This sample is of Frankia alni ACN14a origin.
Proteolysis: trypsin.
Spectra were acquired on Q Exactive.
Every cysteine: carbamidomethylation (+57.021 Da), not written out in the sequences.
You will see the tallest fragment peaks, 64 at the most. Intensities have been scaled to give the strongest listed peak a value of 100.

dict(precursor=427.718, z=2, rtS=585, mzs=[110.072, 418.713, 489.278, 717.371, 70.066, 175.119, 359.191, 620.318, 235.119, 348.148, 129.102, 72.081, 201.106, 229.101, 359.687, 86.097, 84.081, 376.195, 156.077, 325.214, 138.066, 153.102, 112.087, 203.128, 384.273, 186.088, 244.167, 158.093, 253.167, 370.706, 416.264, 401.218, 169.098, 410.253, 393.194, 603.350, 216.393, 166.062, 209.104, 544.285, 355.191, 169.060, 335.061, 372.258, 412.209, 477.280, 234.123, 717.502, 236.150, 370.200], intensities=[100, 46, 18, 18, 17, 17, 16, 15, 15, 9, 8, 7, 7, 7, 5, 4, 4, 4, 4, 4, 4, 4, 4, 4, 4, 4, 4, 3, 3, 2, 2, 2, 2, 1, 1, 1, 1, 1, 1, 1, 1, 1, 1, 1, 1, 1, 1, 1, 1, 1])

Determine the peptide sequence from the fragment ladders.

The uncharged mass of the precursor at m/z 427.718 (2+) is 853.421 Da.

y ladder, read from the C-terminal end, beginning with water plus a proton (19.018):
y1 175.119: +156.101 = R
y3 376.195: +201.076 = possibly N + S (order not shown)
y4 489.278: +113.083 = L/I
y5 620.318: +131.040 = M
y6 717.371: +97.053 = P
Step from the last y ion to MH+: 137.06 = H

So far the sequence reads HPML[201.076 Da]R, with masses in place of the unread parts. L is written for L/I.

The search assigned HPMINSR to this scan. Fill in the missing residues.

NS weighs 201.075, for the gap of 201.076.
The whole peptide comes to 853.423 Da, against 853.421 measured.

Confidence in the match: very strong
Peaks accounted for:
* 70.07 = P immonium
* 86.10 = L/I immonium
* 110.07 = H immonium
* 112.09 = R-17 immonium
* 158.09 = y1-17
* 175.12 = y1
* 201.11 = internal-PM-28
* 229.10 = internal-PM
* 235.12 = b2
* 348.15 = b3-18
* 359.19 = y6^2+
* 376.20 = y3
* 418.71 = prec-18^2+
* 489.28 = y4
* 620.32 = y5
* 717.37 = y6